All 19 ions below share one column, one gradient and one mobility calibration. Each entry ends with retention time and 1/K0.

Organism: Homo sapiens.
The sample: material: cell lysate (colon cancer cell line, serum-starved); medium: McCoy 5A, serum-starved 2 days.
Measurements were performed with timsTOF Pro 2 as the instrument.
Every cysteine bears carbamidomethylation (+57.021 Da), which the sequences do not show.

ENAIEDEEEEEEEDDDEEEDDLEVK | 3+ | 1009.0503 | 31.0 min | 1.117
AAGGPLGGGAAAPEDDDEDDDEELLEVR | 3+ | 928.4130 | 36.9 min | 1.044
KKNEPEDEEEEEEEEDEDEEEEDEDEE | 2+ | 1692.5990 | 17.5 min | 1.382
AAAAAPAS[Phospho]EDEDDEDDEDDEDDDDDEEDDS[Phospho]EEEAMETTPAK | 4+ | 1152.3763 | 31.5 min | 1.044
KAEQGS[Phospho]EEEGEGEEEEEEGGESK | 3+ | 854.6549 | 10.2 min | 0.882
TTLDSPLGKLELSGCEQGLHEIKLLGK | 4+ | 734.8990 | 40.1 min | 0.961
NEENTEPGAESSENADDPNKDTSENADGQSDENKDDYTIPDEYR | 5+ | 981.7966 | 23.1 min | 1.104
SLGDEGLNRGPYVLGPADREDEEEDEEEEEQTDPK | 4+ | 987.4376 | 29.0 min | 0.998
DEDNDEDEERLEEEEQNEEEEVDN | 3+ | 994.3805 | 28.8 min | 0.986
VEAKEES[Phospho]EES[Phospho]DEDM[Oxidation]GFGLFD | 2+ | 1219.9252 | 47.3 min | 1.206
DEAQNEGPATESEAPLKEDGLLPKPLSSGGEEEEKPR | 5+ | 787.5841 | 30.4 min | 1.060
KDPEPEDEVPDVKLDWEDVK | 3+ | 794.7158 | 34.6 min | 1.028
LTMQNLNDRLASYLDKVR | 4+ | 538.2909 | 38.1 min | 0.811
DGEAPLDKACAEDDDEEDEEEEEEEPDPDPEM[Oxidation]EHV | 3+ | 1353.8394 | 28.6 min | 1.136
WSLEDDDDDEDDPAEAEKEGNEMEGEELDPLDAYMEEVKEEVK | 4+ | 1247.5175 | 49.1 min | 1.049
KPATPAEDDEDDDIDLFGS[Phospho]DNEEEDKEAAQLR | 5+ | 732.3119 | 34.2 min | 0.953
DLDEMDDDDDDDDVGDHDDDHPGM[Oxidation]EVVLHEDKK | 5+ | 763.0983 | 22.9 min | 0.948
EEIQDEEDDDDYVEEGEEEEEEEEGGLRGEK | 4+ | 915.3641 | 31.1 min | 1.082
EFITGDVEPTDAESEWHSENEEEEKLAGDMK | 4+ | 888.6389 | 36.7 min | 1.083